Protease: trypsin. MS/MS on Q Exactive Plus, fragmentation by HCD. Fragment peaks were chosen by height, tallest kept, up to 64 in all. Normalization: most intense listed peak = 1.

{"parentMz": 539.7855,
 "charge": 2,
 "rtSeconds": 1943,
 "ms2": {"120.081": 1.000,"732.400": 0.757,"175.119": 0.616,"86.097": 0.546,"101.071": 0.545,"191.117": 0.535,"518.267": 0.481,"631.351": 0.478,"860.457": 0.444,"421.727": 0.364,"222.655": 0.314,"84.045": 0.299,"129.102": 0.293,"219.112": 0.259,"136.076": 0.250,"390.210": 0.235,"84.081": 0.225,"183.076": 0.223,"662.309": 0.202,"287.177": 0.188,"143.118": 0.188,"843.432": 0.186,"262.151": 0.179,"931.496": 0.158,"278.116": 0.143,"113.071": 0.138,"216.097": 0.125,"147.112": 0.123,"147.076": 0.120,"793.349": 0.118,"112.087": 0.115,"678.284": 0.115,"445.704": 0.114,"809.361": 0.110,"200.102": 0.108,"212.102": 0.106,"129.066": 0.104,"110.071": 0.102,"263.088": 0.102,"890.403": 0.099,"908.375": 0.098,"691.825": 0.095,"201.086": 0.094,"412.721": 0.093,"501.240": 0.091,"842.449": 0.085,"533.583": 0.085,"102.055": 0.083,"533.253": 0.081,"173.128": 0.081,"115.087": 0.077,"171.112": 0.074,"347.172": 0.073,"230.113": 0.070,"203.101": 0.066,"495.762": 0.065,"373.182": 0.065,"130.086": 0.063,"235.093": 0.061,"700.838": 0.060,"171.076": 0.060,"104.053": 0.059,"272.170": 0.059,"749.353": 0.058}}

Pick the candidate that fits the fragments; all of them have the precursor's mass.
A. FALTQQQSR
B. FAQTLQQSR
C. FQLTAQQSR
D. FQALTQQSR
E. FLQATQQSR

FAQTLQQSR, listed as B. Matched ions (b and y): 7 for A, 10 for B, 5 for C, 7 for D and 5 for E.

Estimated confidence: 99%
Peak identities: imm Q-NH3 84.045, imm L/I 86.097, imm Q 101.071, imm R-NH3 112.087, imm F 120.081, y1 175.119, a2 191.117, int(AQ) 200.102, int(QT-H2O) 212.102, int(QS) 216.097, b2 219.112, int(QT) 230.113, y2 262.151, b3 347.172, y3-NH3 373.182, y3 390.210, y7-H2O 2+ 421.727, y4-NH3 501.240, y4 518.267, y5 631.351, y6 732.400, y7-H2O 842.449, y7-NH3 843.432, y7 860.457, y8 931.496